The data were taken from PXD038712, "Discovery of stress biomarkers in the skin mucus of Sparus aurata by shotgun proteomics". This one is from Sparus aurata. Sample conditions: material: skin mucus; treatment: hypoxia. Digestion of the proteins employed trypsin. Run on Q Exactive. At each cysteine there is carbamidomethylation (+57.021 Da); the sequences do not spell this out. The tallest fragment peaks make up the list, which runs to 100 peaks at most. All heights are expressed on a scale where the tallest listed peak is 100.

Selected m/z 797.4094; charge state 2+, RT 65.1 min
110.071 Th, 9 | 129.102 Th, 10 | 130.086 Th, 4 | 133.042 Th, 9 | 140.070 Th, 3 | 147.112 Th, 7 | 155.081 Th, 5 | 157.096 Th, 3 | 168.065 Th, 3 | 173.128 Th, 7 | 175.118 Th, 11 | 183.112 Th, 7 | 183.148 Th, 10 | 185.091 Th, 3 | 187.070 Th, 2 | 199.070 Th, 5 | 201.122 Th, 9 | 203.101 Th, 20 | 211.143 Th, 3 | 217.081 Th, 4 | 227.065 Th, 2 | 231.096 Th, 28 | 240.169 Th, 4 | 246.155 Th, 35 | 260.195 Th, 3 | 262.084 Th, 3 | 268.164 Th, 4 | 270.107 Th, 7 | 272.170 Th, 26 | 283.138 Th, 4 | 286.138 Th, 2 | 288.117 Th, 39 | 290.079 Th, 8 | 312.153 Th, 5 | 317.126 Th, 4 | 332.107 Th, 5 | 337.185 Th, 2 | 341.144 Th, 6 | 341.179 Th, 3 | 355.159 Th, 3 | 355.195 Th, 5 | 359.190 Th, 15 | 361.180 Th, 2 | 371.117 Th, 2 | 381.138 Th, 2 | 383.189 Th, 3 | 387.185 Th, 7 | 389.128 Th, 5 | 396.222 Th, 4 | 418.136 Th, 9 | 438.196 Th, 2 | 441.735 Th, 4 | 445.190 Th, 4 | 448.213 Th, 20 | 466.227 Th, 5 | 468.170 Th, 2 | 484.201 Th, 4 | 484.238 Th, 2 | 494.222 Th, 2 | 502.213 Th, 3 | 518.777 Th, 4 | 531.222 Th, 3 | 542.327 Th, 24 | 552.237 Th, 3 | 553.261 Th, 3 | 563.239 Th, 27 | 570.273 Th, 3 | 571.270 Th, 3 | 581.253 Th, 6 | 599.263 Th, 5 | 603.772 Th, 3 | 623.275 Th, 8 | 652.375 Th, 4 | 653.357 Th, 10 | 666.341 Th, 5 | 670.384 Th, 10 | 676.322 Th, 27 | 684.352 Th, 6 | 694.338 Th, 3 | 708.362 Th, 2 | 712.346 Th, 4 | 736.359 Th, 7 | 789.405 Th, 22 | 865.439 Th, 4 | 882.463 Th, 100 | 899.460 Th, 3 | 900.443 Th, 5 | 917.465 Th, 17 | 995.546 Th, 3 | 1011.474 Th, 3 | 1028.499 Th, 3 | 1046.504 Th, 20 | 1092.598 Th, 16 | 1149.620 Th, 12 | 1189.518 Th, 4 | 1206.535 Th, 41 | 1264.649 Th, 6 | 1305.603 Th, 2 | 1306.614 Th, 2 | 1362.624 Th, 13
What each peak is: 147.112 y1, 260.195 y2, 542.327 y5, 670.384 y6, 882.463 y8, 441.735 y8^2, 995.546 y9, 1092.598 y10, 1149.620 y11, 1264.649 y12, 201.122 b2, 445.190 b4, 502.213 b5, 599.263 b6, 712.346 b7, 129.102 y1-H2O, 130.086 y1-NH3, 653.357 y6-NH3, 865.439 y8-NH3, 183.112 b2-H2O, 312.153 b3-H2O, 484.201 b5-H2O, 581.253 b6-H2O, 694.338 b7-H2O, 173.128 a2, 571.270 a6, 684.352 a7, 268.164 GPI internal, 270.107 DGP internal, 283.138 PNA internal, 332.107 SED internal, 341.144 PDQ internal, 383.189 DGPI internal, 389.128 SEDG internal, 396.222 PNAI internal, 438.196 PDQP internal, 552.237 PDQPN internal, 623.275 PDQPNA internal
Interpretation: LSEDGPIPDQPNAIK
Reliability: almost certain
Modifications: none
Molecular formula: C69H112N18O25
Calculated mass: 1592.8046 Da
Error: -0.2 ppm
Share of listed intensity explained: 38%
Source protein: Envoplakin a (evpla, A0A671YGU6)
Protein positions: 631-645
Observed mass: 1592.804 Da
Order taken from the database: L1-S2, P8-D9, P11-A13
Probably mixed in: TEGVCEQLIDSDAR [z=2] - 175.118 y1, 231.096 b2, 246.155 y2, 288.117 b3, 361.180 y3, 387.185 b4, 448.213 y4, 563.239 y5, 676.322 y6, 789.405 y7, 917.465 y8, 1046.504 y9, 1206.535 y10, 1305.603 y11, 1362.624 y12